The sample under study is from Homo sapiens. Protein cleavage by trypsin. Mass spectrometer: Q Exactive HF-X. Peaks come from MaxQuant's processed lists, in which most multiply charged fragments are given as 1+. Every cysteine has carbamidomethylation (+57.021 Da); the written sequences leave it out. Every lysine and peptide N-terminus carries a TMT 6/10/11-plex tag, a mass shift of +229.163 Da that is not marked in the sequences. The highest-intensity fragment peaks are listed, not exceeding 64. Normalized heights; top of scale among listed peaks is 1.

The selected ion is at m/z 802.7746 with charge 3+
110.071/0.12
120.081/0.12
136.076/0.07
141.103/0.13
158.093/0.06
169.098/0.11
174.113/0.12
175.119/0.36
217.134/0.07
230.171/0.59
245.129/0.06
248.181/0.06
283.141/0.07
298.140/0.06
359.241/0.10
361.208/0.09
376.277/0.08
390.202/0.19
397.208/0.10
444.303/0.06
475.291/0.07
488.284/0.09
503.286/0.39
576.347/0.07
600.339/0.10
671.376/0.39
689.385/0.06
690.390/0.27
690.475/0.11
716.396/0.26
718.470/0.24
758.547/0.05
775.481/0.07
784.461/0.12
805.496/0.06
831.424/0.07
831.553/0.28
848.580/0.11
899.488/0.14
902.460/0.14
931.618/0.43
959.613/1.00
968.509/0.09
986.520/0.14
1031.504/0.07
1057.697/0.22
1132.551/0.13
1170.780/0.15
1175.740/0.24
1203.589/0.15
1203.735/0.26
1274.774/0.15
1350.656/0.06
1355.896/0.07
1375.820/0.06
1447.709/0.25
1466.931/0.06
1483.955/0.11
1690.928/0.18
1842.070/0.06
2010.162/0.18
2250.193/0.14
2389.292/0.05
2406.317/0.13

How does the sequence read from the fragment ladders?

Precursor at m/z 802.7746 and 3+, hence neutral mass 2405.302 Da.

Reading the y ions from the C-terminus, with water plus a proton (19.018) as the start:
y1 175.119: +156.101 = R
y3 359.241: +184.122 = possibly A + L/I
y4 488.284: +129.043 = E
y6 716.396: +228.112 = possibly D + L/I, or E + V, or M + P
y7 831.424: +115.028 = D
y8 902.460: +71.036 = A
y9 1031.504: +129.044 = E
y10 1132.551: +101.047 = T
y11 1203.589: +71.038 = A
y12 1350.656: +147.067 = F
y13 1447.709: +97.053 = P
Spacing between the final y ion and MH+: 958.60 = residues not identified by this step

b ladder, starting at 1.007 for a proton, read from the N-terminus:
b1 361.208: +360.201 = M with the terminal +229.16
b2 718.470: +357.262 = K(+229.16)
b3 831.553: +113.083 = L/I
b4 959.613: +128.060 = Q
b6 1203.735: +244.122 = possibly F + P, or L/I + M
b7 1274.774: +71.039 = A
b8 1375.820: +101.046 = T
b 1690.928: +315.108 = possibly E + W

That gives MKLQPFATEAD(228.112 Da)E(184.122 Da)R; these steps do not settle the rest. L = Leu or Ile.

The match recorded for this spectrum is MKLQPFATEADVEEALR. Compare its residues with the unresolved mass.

- VE: calculated 228.111, observed 228.112
- AL: calculated 184.121, observed 184.122
Peptide mass: 2405.303 Da (calculated).

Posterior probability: 0.99
Assigned peaks: 175.119: y1; 359.241: y3; 488.284: y4; 716.396: y6; 831.424: y7; 902.460: y8; 1031.504: y9; 1132.551: y10; 1203.589: y11; 1350.656: y12; 1447.709: y13; 361.208: b1; 718.470: b2; 831.553: b3; 959.613: b4; 1203.735: b6; 1274.774: b7; 1375.820: b8; 1690.928: b11; 158.093: y1-NH3; 690.475: a2; 931.618: a4; 1175.740: a6; 2406.317: p; 217.134: int. PF-CO; 245.129: int. PF; 120.081: Imm-F; 230.171: whole tag